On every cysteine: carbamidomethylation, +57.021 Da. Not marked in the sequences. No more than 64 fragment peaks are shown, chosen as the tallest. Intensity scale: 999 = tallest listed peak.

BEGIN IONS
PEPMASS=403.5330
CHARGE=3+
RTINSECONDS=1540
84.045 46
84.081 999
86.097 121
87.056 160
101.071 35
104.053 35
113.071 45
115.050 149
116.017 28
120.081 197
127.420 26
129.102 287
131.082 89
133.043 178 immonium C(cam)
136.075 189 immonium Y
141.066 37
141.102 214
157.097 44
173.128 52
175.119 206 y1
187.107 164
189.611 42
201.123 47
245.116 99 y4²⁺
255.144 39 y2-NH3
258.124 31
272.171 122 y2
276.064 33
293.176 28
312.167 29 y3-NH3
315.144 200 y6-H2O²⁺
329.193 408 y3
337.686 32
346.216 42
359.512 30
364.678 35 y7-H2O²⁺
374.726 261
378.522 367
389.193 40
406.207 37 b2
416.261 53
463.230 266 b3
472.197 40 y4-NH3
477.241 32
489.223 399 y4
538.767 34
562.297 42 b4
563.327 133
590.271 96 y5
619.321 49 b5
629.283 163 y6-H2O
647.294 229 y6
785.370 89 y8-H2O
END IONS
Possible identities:
1. K(gg)YGVGTCGPR [0.99]
Mods: a diglycine remnant of ubiquitin on K1 | Matched intensity: 43% | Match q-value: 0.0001 | Protein's organism: Mus musculus

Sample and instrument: This one is from Mus musculus. Sample conditions: material: macrophages; treatment: lipopolysaccharide; extract: K-ε-GG ubiquitin remnant peptide enrichment. The digest was prepared with trypsin. The instrument in this experiment was Q Exactive; ions were fragmented by HCD.